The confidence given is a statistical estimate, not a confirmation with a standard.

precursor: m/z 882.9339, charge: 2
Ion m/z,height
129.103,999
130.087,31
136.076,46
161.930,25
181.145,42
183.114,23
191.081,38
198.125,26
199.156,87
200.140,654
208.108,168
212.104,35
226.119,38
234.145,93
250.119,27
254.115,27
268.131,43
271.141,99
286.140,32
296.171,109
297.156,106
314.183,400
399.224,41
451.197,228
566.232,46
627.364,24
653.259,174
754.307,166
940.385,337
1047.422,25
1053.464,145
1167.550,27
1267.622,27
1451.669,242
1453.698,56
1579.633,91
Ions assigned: 234.145 y2, 451.197 y4, 566.232 y5, 653.259 y6, 754.307 y7, 940.385 y8, 1053.464 y9, 1451.669 y13, 200.140 b2, 314.183 b3, 129.103 y1-H2O, 130.087 y1-NH3, 183.114 b2-NH3, 296.171 b3-H2O, 297.156 b3-NH3, 212.104 int NP, 268.131 int PST-H2O, 286.140 int PST, 399.224 int PSTL
Peptide call: AKNPSTLIWTSDGC[Carbamidomethyl]SK 0.99
PTMs: carbamidomethylation on C14
Calculated mass: 1763.8512 Da
Explained intensity: 82%
Neutral mass: 1763.853 Da
Order not shown by the fragments: A1-K2, P4-L7, G13-C14, S15-K16

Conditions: Organism: Sordaria macrospora. Sample conditions: material: mycelium, biotin affinity-enriched proteins; medium: Biomalt maize medium. Protease for the digest: trypsin. Recorded on Q Exactive HF. Fragments with a clear isotope pattern were recalculated as singly charged ions.